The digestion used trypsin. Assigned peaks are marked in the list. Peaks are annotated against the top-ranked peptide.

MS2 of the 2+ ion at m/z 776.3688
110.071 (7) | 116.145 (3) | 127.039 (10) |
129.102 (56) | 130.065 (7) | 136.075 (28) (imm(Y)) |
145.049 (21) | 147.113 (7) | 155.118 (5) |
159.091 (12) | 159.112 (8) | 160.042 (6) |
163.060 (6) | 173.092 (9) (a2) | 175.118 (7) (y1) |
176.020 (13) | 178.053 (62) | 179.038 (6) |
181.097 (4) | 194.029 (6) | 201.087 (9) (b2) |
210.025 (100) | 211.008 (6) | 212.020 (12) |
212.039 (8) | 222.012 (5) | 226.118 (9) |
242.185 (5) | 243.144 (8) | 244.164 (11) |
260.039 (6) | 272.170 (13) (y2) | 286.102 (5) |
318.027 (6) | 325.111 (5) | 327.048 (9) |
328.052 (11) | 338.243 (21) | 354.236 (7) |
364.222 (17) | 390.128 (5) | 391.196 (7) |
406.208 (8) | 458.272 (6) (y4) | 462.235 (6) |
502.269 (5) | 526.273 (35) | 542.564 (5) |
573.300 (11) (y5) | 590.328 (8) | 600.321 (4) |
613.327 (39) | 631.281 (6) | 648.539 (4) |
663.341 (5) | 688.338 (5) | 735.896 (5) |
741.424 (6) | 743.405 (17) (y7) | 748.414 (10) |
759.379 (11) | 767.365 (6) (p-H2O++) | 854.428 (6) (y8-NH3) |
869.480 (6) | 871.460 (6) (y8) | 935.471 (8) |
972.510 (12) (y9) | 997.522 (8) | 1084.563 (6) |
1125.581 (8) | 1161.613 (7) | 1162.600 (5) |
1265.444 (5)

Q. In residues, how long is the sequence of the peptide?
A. 14 amino acid residues.

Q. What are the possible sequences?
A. AEESYTQGIDSVPR, high, 99%

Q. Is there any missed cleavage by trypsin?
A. No.

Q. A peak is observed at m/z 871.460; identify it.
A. The ion y8 accounts for m/z 871.460: the last 8 residues (QGIDSVPR), charge 1+.